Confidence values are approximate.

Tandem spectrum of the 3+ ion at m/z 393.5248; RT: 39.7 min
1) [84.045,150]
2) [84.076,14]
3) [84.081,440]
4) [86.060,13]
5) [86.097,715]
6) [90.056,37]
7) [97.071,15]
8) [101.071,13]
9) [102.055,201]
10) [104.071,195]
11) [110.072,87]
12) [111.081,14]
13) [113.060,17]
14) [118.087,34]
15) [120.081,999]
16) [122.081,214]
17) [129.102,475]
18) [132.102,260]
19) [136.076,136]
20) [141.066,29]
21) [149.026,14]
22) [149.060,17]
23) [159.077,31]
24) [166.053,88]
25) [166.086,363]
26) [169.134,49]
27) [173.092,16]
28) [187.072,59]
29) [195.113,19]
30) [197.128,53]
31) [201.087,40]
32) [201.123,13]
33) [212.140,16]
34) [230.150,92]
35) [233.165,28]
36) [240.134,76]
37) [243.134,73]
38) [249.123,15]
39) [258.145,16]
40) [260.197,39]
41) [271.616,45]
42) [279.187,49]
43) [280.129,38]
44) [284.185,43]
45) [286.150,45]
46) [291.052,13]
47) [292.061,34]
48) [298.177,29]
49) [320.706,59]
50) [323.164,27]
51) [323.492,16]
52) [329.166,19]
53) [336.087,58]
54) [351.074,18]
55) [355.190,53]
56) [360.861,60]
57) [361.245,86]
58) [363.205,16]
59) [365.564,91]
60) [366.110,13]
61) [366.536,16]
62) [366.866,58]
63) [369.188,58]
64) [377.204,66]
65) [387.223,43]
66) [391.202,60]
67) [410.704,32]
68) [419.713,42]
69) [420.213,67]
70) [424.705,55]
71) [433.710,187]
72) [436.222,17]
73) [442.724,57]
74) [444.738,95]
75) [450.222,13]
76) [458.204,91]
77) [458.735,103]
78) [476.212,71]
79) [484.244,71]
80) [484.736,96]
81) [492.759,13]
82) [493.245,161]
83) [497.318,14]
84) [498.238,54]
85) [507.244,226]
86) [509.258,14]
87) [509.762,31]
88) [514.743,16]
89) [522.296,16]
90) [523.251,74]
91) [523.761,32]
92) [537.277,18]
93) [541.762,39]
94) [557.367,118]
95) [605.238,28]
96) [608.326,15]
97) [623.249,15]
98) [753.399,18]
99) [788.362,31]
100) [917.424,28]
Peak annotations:
166.086  y1 +F
286.150  b2 +RE
608.326  b5 +KHG
369.188  b6 2+ +E
433.710  b7 2+ +E
507.244  b8 2+ +F
424.705  b7-H2O 2+
498.238  b8-H2O 2+
84.045  imm E-H2O
84.081  imm K-NH3
102.055  imm E
110.072  imm H
120.081  imm F
Candidate: REKHGEEFF (99%)
Mass error: +0.8 ppm | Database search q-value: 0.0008 | Protein's organism: Homo sapiens

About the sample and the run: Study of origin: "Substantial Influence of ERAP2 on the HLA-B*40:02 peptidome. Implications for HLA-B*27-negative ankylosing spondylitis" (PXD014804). Species: Homo sapiens. Sample conditions: strain: HMy2.C1R transfected with HLA-B*40:02; material: B lymphoblastoid cells; extract: HLA class I-bound peptides (W6/32 immunoaffinity, acid elution). The peptides were not produced by a protease digestion step. Acquired on Q Exactive with HCD.